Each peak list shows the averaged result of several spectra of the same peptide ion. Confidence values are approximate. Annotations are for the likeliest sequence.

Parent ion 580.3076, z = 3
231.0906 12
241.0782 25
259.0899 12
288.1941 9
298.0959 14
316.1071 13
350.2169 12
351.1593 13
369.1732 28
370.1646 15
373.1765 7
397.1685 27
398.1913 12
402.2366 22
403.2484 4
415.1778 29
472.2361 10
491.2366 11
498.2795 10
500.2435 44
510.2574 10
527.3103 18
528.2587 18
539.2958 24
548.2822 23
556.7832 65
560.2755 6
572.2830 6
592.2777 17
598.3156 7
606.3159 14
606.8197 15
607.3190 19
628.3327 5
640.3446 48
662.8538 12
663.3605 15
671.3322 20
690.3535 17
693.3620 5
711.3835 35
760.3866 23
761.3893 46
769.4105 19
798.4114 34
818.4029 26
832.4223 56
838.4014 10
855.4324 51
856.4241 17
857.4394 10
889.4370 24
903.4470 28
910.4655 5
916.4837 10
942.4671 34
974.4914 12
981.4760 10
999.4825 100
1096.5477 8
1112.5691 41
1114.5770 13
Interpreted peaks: y2 +LR = 288.1941, y3 +N = 402.2366, y4 +H = 539.2958, y5 +T = 640.3446, y6 +A = 711.3835, y7 +S = 798.4114, y8 +G = 855.4324, y9 +S = 942.4671, y10 +G = 999.4825, y10++ = 500.2435, y11 +L = 1112.5691, y11++ = 556.7832, y12++ +V = 606.3159, y13++ +L = 662.8538, b2 +EE = 259.0899, b3 +G = 316.1071, b4 +V = 415.1778, b5 +L = 528.2587, y6-H2O = 693.3620, y8-NH3 = 838.4014, y10-H2O = 981.4760, y10-H2O++ = 491.2366, y11-NH3++ = 548.2822, b2-H2O = 241.0782, b3-H2O = 298.0959, b4-H2O = 397.1685, b5-H2O = 510.2574, a2 = 231.0906, y12++ M+1 = 606.8197, y12++ M+2 = 607.3190, y13++ M+1 = 663.3605, y8 M+1 = 856.4241, y8 M+2 = 857.4394
Top hit: EEGVLVLGSGSATHNLR, high
Share of listed intensity explained: 63%; Order taken from the database: L16-R17

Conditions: Organism of origin: Zea mays. Acquired with CID fragmentation.